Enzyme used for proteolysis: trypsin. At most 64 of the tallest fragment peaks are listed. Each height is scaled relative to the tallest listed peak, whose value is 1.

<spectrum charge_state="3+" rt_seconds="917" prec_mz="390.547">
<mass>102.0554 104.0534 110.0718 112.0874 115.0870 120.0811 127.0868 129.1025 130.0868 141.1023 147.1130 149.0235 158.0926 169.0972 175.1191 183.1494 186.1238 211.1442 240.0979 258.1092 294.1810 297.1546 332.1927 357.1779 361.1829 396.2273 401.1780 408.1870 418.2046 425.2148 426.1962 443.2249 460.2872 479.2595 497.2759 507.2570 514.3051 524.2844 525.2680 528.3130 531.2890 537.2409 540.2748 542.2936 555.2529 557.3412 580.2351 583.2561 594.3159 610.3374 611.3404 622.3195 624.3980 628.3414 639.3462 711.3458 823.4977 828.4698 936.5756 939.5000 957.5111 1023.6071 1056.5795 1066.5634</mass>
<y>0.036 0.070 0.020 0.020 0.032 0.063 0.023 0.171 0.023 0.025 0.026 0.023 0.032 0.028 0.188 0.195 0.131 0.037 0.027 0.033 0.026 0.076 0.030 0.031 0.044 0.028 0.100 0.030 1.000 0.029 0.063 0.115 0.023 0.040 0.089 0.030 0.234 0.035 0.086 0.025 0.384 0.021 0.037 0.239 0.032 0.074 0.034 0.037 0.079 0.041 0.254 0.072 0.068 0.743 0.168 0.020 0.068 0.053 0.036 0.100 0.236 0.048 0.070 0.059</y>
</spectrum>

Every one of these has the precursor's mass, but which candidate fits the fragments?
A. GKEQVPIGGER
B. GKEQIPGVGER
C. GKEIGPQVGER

A (GKEQVPIGGER).

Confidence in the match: 99%
Peaks accounted for: 175.12 y1+ | 361.18 y3+ | 418.20 y4+ | 531.29 y5+ | 628.34 y6+ | 186.12 b2+ | 443.22 b4+ | 542.29 b5+ | 639.35 b6+ | 158.09 y1-NH3+ | 401.18 y4-NH3+ | 169.10 b2-NH3+ | 297.15 b3-H2O+ | 425.21 b4-H2O+ | 426.20 b4-NH3+ | 524.28 b5-H2O+ | 525.27 b5-NH3+ | 622.32 b6-NH3+ | 396.23 b8-H2O++ | 183.15 internal-PI-CO | 211.14 internal-PI | 240.10 internal-EQ-H2O | 258.11 internal-EQ | 357.18 internal-EQV | 102.06 imm E | 112.09 imm R-NH3